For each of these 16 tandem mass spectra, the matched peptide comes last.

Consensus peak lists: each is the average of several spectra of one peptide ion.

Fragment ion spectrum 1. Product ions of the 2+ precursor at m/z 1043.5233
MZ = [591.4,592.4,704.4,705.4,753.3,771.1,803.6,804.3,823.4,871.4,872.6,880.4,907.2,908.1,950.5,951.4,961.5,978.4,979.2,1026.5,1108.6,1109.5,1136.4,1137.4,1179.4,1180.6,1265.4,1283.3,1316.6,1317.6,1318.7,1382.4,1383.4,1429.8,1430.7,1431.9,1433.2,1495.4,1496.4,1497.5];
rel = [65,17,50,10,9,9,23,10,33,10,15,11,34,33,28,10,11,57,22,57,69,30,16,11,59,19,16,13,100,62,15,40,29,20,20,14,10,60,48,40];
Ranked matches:
- YYNSEIHAASFVLPTFAR, confident, 99%
Fragment ions: {"y12": 1316.6, "y10": 1108.6, "y5": 591.4, "y12 iso1": 1317.6, "y11": 1179.4, "b8": 978.4, "y6": 704.4, "b12": 1382.4, "b7": 907.2, "y15 2+": 823.4, "y10 iso1": 1109.5, "b12 iso1": 1383.4, "y8": 950.5, "y7": 803.6, "y13": 1429.8, "y13 iso1": 1430.7, "y11 iso1": 1180.6, "y5 iso1": 592.4, "b11-H2O": 1265.4, "b10": 1136.4, "b11": 1283.3, "b8-NH3": 961.5, "b10 iso1": 1137.4, "y16 2+": 880.4, "y8 iso1": 951.4, "y6 iso1": 705.4, "y14-H2O 2+": 771.1, "b6-NH3": 753.3}

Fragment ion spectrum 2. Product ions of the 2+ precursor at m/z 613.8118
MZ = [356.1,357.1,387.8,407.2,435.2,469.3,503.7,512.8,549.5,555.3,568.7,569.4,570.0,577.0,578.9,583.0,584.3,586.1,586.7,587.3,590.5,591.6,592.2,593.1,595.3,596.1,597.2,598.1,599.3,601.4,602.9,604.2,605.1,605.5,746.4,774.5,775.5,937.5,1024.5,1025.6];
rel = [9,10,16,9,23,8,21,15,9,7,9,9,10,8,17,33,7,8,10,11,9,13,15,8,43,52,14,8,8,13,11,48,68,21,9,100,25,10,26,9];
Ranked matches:
- TTSYPQFQVR, fairly confident, 90%
Fragment ions: {"y6": 774.5, "prec-H2O 2+": 605.1, "y8": 1024.5, "y6 iso1": 775.5, "b4-H2O": 435.2, "y6 2+": 387.8, "y8 2+": 512.8, "y7": 937.5, "y8 iso1": 1025.6, "y4": 549.5, "y7 2+": 469.3}

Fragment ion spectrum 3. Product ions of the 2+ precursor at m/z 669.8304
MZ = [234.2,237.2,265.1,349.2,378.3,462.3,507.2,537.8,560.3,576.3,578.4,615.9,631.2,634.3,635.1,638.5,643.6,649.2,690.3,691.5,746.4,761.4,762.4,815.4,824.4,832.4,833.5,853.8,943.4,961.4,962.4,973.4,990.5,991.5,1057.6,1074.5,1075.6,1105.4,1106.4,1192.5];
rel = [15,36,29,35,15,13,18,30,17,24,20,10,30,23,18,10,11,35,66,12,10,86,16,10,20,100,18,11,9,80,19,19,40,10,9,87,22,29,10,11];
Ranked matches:
- TYLEAANNIDSK, confident, 99%
Fragment ions: {"y8": 832.4, "y10": 1074.5, "y7": 761.4, "y9": 961.4, "y6": 690.3, "b9": 990.5, "a2": 237.2, "b6": 649.2, "y3": 349.2, "y10 2+": 537.8, "b6-H2O": 631.2, "b2": 265.1, "b10": 1105.4, "y5": 576.3, "y10 iso1": 1075.6, "b5": 578.4, "b9-NH3": 973.4, "y9 iso1": 962.4, "y8 iso1": 833.5, "b4": 507.2, "b5-H2O": 560.3, "y7 iso1": 762.4, "y2": 234.2, "b3": 378.3, "y4": 462.3, "b11": 1192.5, "b10 iso1": 1106.4, "b9 iso1": 991.5, "b7-NH3": 746.4, "y8-NH3": 815.4, "y9-H2O": 943.4}

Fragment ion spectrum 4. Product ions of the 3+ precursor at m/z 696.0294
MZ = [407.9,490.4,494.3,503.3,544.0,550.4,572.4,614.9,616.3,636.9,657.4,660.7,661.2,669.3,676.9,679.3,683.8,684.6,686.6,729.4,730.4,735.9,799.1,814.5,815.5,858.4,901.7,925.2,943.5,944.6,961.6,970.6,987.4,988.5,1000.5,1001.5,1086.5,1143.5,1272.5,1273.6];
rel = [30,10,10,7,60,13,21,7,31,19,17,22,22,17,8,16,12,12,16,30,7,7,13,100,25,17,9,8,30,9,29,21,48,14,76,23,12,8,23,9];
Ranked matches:
- TC(+57.02)QIILEEVGEPNLETIK, confident, 99%
Fragment ions: {"y7": 814.5, "y9": 1000.5, "b9 2+": 544.0, "b8": 987.4, "b5": 616.3, "y7 2+": 407.9, "b6": 729.4, "y8": 943.5, "b17-H2O 2+": 961.6, "y7 iso1": 815.5, "b11": 1272.5, "y9 iso1": 1001.5, "b17 2+": 970.6, "b10 2+": 572.4, "b11 2+": 636.9, "b7": 858.4, "y12 2+": 679.3, "b8 iso1": 988.5, "b14 2+": 799.1, "y10 2+": 550.4, "b9": 1086.5, "b8 2+": 494.3, "y4": 490.4, "b11 iso1": 1273.6, "y8 iso1": 944.6, "b10": 1143.5, "y13 2+": 735.9, "b4": 503.3, "y11 2+": 614.9, "b6 iso1": 730.4}

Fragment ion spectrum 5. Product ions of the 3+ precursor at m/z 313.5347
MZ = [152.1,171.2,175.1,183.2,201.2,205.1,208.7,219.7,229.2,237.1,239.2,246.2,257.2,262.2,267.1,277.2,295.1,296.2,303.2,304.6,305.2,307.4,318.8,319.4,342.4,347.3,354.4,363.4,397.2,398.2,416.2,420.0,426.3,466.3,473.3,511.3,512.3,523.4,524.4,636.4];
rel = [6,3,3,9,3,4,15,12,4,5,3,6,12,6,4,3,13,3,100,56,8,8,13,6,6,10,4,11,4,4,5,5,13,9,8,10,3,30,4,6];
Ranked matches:
- VRPIGLGAR, confident, 99%
Fragment ions: {"y3": 303.2, "b5": 523.4, "y4 2+": 208.7, "b6 2+": 318.8, "b7 2+": 347.3, "b4": 466.3, "y5": 473.3, "y3 2+": 152.1, "b5 2+": 262.2, "y2": 246.2, "b6": 636.4, "y7 2+": 342.4, "y4": 416.2, "y5 2+": 237.1, "b5 iso1": 524.4, "b2-NH3": 239.2, "y1": 175.1}

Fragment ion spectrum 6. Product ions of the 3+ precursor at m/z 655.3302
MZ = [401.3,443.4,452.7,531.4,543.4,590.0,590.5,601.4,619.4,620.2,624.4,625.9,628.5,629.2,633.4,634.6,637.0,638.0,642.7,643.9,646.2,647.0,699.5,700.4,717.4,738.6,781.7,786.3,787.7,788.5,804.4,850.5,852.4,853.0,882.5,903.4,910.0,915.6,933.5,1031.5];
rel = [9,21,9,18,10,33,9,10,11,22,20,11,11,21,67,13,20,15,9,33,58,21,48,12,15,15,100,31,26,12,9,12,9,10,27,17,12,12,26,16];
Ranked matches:
- TPGFQGESVQFSPLVENK, fairly confident, 90%
Fragment ions: {"y14 2+": 781.7, "b12 2+": 633.4, "y6": 699.5, "b11 2+": 590.0, "y7": 786.3, "y8": 933.5, "b9-H2O 2+": 443.4, "y11 2+ or b12-H2O 2+": 624.4, "y9 2+ or b5": 531.4, "b9": 903.4, "b10": 1031.5, "b14 2+": 738.6, "b7 or y13 2+": 717.4, "y6 iso1": 700.4, "y8-H2O": 915.6, "b16 2+": 852.4, "b9 2+": 452.7, "b8": 804.4}

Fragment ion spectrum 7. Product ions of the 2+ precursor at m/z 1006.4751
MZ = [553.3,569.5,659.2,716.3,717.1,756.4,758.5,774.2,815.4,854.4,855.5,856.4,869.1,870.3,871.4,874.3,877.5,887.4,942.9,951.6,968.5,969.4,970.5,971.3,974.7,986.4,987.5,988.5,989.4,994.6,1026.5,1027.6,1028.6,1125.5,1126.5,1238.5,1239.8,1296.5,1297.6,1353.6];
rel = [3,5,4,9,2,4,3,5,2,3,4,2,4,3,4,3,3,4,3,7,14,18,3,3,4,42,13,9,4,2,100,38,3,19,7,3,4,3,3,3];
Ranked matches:
- VLDGC(+57.02)NDLVPNVYEGGYK, fairly confident, 90%
Fragment ions: {"y9": 1026.5, "b9": 986.4, "y9 iso1": 1027.6, "y10": 1125.5, "b9-NH3": 969.4, "b9-H2O": 968.5, "b9 iso1": 987.5, "y6": 716.3, "y10 iso1": 1126.5, "b7": 774.2, "b6": 659.2, "b8": 887.4, "b9-NH3 iso1": 970.5, "y11": 1238.5, "y5": 553.3, "y12": 1353.6, "b12": 1296.5, "b12 iso1": 1297.6, "y7": 815.4}

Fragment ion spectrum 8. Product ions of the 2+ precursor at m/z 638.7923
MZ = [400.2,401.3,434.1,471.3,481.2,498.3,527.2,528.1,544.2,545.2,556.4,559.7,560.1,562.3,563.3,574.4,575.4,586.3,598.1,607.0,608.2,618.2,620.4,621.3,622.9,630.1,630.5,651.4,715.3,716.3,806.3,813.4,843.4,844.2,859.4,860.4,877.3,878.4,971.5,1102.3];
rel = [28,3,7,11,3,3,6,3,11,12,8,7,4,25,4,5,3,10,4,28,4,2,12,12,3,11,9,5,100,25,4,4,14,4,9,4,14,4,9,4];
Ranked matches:
- TGM(+15.99)QQPM(+15.99)APQR, confident, 99%
Fragment ions: {"y6": 715.3, "y3": 400.2, "y6 iso1": 716.3, "b5": 562.3, "b8": 877.3, "y7": 843.4, "b5-NH3": 545.2, "prec-H2O 2+": 630.1, "b5-H2O": 544.2, "y4": 471.3, "b8-H2O": 859.4, "y8": 971.5, "y9 2+": 559.7, "b4": 434.1, "b7": 806.3, "b8 iso1": 878.4, "b5 iso1": 563.3, "y3 iso1": 401.3, "y5": 618.2}

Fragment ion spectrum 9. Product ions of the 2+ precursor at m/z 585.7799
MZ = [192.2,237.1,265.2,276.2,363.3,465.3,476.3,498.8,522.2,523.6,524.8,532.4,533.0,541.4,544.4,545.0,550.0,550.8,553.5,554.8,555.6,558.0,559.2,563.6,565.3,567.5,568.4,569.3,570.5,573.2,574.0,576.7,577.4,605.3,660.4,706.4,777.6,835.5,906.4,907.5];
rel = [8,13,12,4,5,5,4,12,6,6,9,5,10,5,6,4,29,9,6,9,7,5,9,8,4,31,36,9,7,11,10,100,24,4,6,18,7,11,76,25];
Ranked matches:
- YTAETELTDK, confident, 99%
Fragment ions: {"prec-H2O 2+": 576.7, "y8": 906.4, "y8 iso1": 907.5, "y6": 706.4, "a2": 237.1, "b2": 265.2, "y7": 835.5, "b4": 465.3, "y3": 363.3, "y5": 605.3, "y4": 476.3}

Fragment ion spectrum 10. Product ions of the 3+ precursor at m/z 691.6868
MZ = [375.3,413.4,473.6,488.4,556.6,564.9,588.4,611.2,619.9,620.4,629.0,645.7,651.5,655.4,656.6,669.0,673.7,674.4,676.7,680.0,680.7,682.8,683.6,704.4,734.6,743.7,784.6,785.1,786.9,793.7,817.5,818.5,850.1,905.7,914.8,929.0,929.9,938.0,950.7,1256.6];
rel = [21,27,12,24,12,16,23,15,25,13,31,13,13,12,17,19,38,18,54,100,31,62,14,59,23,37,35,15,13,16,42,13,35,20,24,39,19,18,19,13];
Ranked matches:
- VVSTNSPVENTQISELEAR, confident, 99%
Fragment ions: {"y6": 704.4, "b13-H2O 2+": 676.7, "y7": 817.5, "y13 2+": 743.7, "b16 2+": 850.1, "b8 or b15-H2O 2+": 784.6, "b12 2+": 629.0, "b12-H2O 2+": 619.9, "b17 2+": 914.8, "y4": 488.4, "y13-H2O 2+": 734.6, "b6": 588.4, "y3": 375.3, "b17-H2O 2+": 905.7, "y17 2+": 938.0, "b15 2+": 793.7, "b11 2+": 564.9, "y11 2+": 645.7, "y7 iso1": 818.5, "b12": 1256.6, "y14 2+": 786.9, "y8 2+": 473.6}

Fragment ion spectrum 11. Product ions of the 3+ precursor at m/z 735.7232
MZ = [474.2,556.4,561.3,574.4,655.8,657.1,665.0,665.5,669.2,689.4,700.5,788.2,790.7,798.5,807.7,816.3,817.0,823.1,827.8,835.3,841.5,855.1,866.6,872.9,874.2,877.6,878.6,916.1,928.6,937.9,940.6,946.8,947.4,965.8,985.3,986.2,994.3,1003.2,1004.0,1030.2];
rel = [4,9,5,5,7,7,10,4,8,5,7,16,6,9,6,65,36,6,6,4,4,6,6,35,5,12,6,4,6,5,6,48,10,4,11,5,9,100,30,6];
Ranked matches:
- TVLFLGGFDHAGLSTQSVVEK, confident, 99%
Fragment ions: {"y19 2+": 1003.2, "y16 2+": 816.3, "y18 2+": 946.8, "y17 2+": 872.9, "y15 2+": 788.2, "y8": 877.6, "b13 2+": 665.0, "b5-H2O": 556.4, "y19-H2O 2+": 994.3, "b17 2+": 866.6, "b16 2+": 823.1, "y8 iso1": 878.6, "b20 2+": 1030.2, "y5": 561.3, "b5": 574.4, "y6": 689.4, "b18 2+": 916.1, "y4": 474.2}

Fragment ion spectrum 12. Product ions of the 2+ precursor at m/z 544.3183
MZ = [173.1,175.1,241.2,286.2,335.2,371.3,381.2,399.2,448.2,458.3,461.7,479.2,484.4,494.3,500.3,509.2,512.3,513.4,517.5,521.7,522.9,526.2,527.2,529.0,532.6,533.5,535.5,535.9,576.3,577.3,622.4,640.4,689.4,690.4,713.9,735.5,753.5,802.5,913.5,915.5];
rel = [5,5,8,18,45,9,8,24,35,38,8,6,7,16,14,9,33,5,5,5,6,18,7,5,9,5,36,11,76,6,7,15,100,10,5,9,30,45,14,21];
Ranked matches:
- TALLLQLC(+57.02)R, confident, 99%
Fragment ions: {"y5": 689.4, "y4": 576.3, "y6": 802.5, "y2": 335.2, "y7 2+": 458.3, "prec-H2O 2+": 535.5, "y3": 448.2, "b5": 512.3, "b7": 753.5, "b4": 399.2, "y7": 915.5, "b3": 286.2, "b5-H2O": 494.3, "b6": 640.4, "b8": 913.5, "y5 iso1": 690.4, "a4": 371.3, "b7-H2O": 735.5, "b4-H2O": 381.2, "b6-H2O": 622.4, "a5": 484.4, "y4 iso1": 577.3, "y1": 175.1, "b2": 173.1, "b5 iso1": 513.4}

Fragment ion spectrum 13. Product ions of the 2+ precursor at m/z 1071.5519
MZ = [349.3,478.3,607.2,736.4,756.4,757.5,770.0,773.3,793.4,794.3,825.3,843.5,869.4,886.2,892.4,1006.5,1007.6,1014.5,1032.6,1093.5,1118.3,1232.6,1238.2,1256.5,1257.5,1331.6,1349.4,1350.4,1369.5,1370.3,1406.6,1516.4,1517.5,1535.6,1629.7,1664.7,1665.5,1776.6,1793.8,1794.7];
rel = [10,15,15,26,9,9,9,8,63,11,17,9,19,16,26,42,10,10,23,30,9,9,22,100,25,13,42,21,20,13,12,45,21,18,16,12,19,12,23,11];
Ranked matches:
- VNSLVIFIYSNVGEEETTK, confident, 99%
Fragment ions: {"y11": 1256.5, "y7": 793.4, "y13": 1516.4, "y9": 1006.5, "b12": 1349.4, "y10": 1093.5, "y8": 892.4, "y6": 736.4, "y11 iso1": 1257.5, "b9-NH3": 1032.6, "b16": 1793.8, "b12 iso1": 1350.4, "y13 iso1": 1517.5, "y12": 1369.5, "b8-NH3": 869.4, "b14": 1535.6, "y14": 1629.7, "y5": 607.2, "y4": 478.3, "y12 iso1": 1370.3, "b12-H2O": 1331.6, "b13": 1406.6, "b15": 1664.7, "y7 iso1": 794.3, "b16 iso1": 1794.7, "y3": 349.3, "y9 iso1": 1007.6, "b7-NH3": 756.4, "b11-H2O": 1232.6, "b7": 773.3}

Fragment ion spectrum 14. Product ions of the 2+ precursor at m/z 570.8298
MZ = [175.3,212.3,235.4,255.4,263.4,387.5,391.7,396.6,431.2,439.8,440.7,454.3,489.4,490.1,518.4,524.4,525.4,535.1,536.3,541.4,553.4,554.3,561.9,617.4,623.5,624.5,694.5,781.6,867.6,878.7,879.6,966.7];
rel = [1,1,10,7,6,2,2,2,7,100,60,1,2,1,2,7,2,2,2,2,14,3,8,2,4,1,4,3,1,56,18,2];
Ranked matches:
- YVPSAVHLVR, confident, 99%
Fragment ions: {"y8 2+": 439.8, "y8": 878.7, "y8 iso1": 879.6, "a2": 235.4, "prec-H2O 2+": 561.9, "y4": 524.4, "b2": 263.4, "y5": 623.5, "y6": 694.5, "y7": 781.6, "b5": 518.4, "y4 iso1": 525.4, "b9": 966.7, "y5 iso1": 624.5, "b8": 867.6, "y1": 175.3}

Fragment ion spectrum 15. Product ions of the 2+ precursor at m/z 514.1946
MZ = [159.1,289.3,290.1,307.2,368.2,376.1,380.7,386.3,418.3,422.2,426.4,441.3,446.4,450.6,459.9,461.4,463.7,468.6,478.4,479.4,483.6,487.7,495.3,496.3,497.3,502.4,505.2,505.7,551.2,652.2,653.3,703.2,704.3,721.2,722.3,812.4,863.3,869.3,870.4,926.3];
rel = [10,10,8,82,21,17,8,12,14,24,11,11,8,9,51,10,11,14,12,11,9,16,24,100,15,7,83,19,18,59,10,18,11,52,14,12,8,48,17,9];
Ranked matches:
- TGGC(+57.02)TEDC(+57.02)K, confident, 99%
Fragment ions: {"prec-H2O 2+": 505.2, "y2": 307.2, "y5": 652.2, "b7": 721.2, "y7": 869.3, "y3": 422.2, "b7-H2O": 703.2, "y4": 551.2, "y7 iso1": 870.4, "b4": 376.1, "b7 iso1": 722.3, "y6": 812.4, "y8 2+": 463.7, "b2": 159.1, "y5 iso1": 653.3, "y8": 926.3, "b8-H2O": 863.3}

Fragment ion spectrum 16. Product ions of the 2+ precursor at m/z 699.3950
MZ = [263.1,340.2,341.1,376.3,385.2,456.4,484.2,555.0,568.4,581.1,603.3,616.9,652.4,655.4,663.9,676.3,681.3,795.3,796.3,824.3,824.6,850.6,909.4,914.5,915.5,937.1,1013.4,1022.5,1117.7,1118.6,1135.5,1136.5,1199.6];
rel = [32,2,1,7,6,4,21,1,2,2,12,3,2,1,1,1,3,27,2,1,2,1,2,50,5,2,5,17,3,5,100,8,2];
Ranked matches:
- VVWVPDVNILPF, confident, 99%
Fragment ions: {"b10": 1135.5, "y8": 914.5, "y2": 263.1, "b7": 795.3, "b4": 484.2, "b9": 1022.5, "y5": 603.3, "b10 iso1": 1136.5, "y3": 376.3, "b3": 385.2, "b10-NH3": 1118.6, "y8 iso1": 915.5, "y9": 1013.4, "a4": 456.4, "b10-H2O": 1117.7, "b8": 909.4, "b7 iso1": 796.3}

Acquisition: The specimen is from Schizosaccharomyces pombe. Frag. method: CID. MS2 resolution: low (0.5 m/z tolerance).